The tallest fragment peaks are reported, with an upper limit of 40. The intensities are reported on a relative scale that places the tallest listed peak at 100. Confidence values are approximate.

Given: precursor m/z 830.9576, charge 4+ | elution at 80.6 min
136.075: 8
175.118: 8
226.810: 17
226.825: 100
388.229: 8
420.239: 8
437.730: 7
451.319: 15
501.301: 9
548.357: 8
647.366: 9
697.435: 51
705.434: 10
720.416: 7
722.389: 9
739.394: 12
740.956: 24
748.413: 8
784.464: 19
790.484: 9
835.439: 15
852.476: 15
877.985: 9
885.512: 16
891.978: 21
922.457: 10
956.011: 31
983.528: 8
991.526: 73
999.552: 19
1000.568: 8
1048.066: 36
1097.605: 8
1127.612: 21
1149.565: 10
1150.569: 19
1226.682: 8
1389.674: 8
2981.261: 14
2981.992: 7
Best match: (+304.21)-SLQSVTVTDAHPEIQALVGANTSPLVVNR
Probability correct: 0.99
Modifications: a TMTpro tag on the N-terminus
Theoretical neutral mass: 3319.8061 Da
Mass error: -1.4 ppm
Matched intensity: 50%
Backbone bonds with an ion: 14 of 28
Protein: Aerobactin siderophore biosynthesis protein iucB (iucB, Q6MMQ1)
Protein positions: 71-99
Observed mass: 3319.801 Da
Order not shown by the fragments: S1-S4, V5-H11, P12-E13, G19-A20, P24-V26, V27-N28
What each peak is:
m/z 175.118: y1
m/z 388.229: y3
m/z 697.435: y6
m/z 720.416: b4
m/z 722.389: b11(2+)
m/z 784.464: y7
m/z 835.439: b13(2+)
m/z 885.512: y8
m/z 891.978: b14(2+)
m/z 956.011: b15(2+)
m/z 991.526: b16(2+)
m/z 999.552: y9
m/z 1048.066: b17(2+)
m/z 1097.605: b18(2+)
m/z 1127.612: y11
m/z 1226.682: y12

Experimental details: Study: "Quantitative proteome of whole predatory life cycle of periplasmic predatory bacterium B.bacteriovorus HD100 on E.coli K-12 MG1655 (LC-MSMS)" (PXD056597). The origin of the sample is Bdellovibrio bacteriovorus HD100. Sample details: strain: HD100 and K-12 MG1655; material: cell pellet; genotype: wild type; medium: Ca/HEPES buffer. Cleavage enzyme: trypsin. Instrument | Orbitrap Fusion Lumos.